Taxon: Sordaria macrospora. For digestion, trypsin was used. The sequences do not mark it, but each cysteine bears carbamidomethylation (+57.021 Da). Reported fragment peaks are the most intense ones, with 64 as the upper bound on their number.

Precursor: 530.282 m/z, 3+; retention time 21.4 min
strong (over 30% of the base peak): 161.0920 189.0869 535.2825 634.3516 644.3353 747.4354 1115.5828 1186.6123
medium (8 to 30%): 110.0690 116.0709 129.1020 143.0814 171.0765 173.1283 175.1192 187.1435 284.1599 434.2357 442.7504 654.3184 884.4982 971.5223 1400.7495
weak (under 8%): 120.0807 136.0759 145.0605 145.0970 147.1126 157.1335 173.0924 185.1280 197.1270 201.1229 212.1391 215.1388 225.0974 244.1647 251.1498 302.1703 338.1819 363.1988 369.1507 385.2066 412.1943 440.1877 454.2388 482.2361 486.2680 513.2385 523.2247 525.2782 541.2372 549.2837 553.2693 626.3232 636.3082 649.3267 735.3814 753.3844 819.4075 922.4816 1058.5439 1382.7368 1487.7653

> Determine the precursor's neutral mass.
Result 1587.824 Da; calc: (m/z − 1.00728) × 3.

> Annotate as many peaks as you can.
110.07 -> imm(H) | 145.06 -> internal GS | 145.10 -> internal TA-CO | 161.09 -> a_2 | 171.08 -> b_2-H2O | 173.09 -> internal TA | 173.13 -> internal SL-CO | 175.12 -> y_1 | 187.14 -> internal LT-CO | 189.09 -> b_2 | 197.13 -> internal LT-H2O | 201.12 -> internal SL | 215.14 -> internal LT | 225.10 -> internal SH | 251.15 -> internal HI | 284.16 -> b_3-H2O | 302.17 -> b_3 | 338.18 -> internal SHI | 363.20 -> y_3 | 369.15 -> internal GSSH | 385.21 -> b_4-H2O | 434.24 -> y_4 | 442.75 -> y_8^2+ | 486.27 -> y_9^2+ | 535.28 -> y_5 | 549.28 -> y_11-H2O^2+ | 634.35 -> y_6 | 644.34 -> y_13^2+ | 735.38 -> y_15-H2O^2+ | 747.44 -> y_7 | 884.50 -> y_8 | 971.52 -> y_9 | 1115.58 -> y_11 | 1186.61 -> y_12 | 1382.74 -> y_14-H2O | 1400.75 -> y_14

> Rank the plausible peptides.
TSLTAGSSHIVTATSR (very high)